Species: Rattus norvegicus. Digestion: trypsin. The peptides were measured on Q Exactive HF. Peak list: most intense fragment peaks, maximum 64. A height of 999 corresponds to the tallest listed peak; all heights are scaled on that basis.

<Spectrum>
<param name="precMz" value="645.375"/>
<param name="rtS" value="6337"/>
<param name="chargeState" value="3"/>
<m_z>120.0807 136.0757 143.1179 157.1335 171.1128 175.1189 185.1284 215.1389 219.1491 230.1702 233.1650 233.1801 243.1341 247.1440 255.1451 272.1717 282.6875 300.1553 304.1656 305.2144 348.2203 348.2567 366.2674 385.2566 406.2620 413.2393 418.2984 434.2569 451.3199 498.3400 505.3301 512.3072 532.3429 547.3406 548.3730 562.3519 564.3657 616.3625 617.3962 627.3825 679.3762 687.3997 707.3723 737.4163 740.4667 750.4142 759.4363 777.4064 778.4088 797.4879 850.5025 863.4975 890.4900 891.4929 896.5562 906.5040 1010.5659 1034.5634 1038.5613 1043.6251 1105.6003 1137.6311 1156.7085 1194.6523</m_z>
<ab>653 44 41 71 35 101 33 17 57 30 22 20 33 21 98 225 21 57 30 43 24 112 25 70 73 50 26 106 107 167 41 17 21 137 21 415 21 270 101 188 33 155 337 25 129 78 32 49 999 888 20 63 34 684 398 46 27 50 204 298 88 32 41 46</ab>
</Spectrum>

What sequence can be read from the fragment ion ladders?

Precursor record: m/z 645.375 | charge 3+ | neutral mass 1933.103 Da.

The y ladder begins at 19.018 (water plus a proton) and is read from the C-terminus:
y1 175.1189: +156.1011 = R
y2 272.1717: +97.0528 = P
y3 385.2566: +113.0849 = L/I
y4 498.3400: +113.0834 = L/I
y5 627.3825: +129.0425 = E
y6 740.4667: +113.0842 = L/I
y7 797.4879: +57.0212 = G
y8 896.5562: +99.0683 = V
y9 1043.6251: +147.0689 = F
y10 1156.7085: +113.0834 = L/I
Mass difference, last y ion to MH+: 777.40 = an unread stretch

b series, read from the N-terminus, beginning at a proton (1.007):
b1 434.2569: +433.2496 = E with the terminal +304.21
b2 547.3406: +113.0837 = L/I
b3 707.3723: +160.0317 = C(+57.02)
b4 778.4088: +71.0365 = A
b5 891.4929: +113.0841 = L/I
b6 1038.5613: +147.0684 = F
b7 1137.6311: +99.0698 = V
b8 1194.6523: +57.0212 = G

Spectrum assigned to (tmtpro)-ELC(cam)ALFVGLELIPR (calc. 1933.103 Da). Note that the steps do not separate L from I.

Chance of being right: 99%
Identified fragments: 778.4088 (b4), 797.4879 (y7), 891.4929 (b5), 120.0807 (immonium F), 896.5562 (y8), 707.3723 (b3), 1043.6251 (y9), 272.1717 (y2), 1038.5613 (b6), 627.3825 (y5), 498.3400 (y4), 547.3406 (b2), 740.4667 (y6), 434.2569 (b1), 175.1189 (y1), 255.1451 (y2-17), 750.4142 (a4), 406.2620 (a1), 157.1335 (int(AL-28)), 385.2566 (y3), 863.4975 (a5), 300.1553 (int(GLE)), 219.1491 (int(FV-28)), 413.2393 (int(GLEL)), 1194.6523 (b8), 305.2144 (cleaved tag), 143.1179 (int(GL-28)), 1156.7085 (y10), 171.1128 (int(GL)), 243.1341 (int(LE)), 679.3762 (a3), 185.1284 (int(AL)), 1137.6311 (b7), 304.1656 (int(FVG)), 1010.5659 (a6), 247.1440 (int(FV)), 215.1389 (int(LE-28))